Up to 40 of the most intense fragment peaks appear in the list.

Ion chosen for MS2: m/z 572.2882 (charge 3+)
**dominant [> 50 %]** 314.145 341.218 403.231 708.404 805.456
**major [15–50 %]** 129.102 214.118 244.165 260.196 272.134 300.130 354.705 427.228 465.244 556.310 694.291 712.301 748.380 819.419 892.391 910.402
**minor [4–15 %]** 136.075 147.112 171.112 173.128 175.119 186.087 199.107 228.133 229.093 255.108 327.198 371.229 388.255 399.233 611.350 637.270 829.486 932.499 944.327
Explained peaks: 129.102 -> y1-18, 147.112 -> y1, 171.112 -> y3(2+), 186.087 -> GGA internal, 199.107 -> PT internal, 214.118 -> AAA internal, 229.093 -> b4, 244.165 -> y2, 272.134 -> a5, 300.130 -> b5, 341.218 -> y3, 354.705 -> y8(2+), 403.231 -> y9(2+), 465.244 -> PPGAAA internal, 611.350 -> y7, 637.270 -> b10-18, 694.291 -> b11-18, 708.404 -> y8, 712.301 -> b11, 805.456 -> y9, 892.391 -> b13-18, 910.402 -> b13
Sequence: GGGGAGGGPSGPTPPGAAAPPK (0.90)
Modifications: none | Mass error: -0.4 ppm | Intensity explained: 64% | Bonds covered: 9 of 21 | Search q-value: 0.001

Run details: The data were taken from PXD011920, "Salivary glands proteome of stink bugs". Salivary glands of four mature females per species dissected, sonicated in extraction buffer, centrifuged; reduced, alkylated, 2D Clean-Up Kit, in-solution trypsin digestion; nanoLC-ESI Q Exactive Plus, positive mode. Recorded for this sample: material: salivary glands (mature females); extract: soluble protein, trypsin digest. Proteolysis: trypsin. Mass spectrometer: Q Exactive Plus.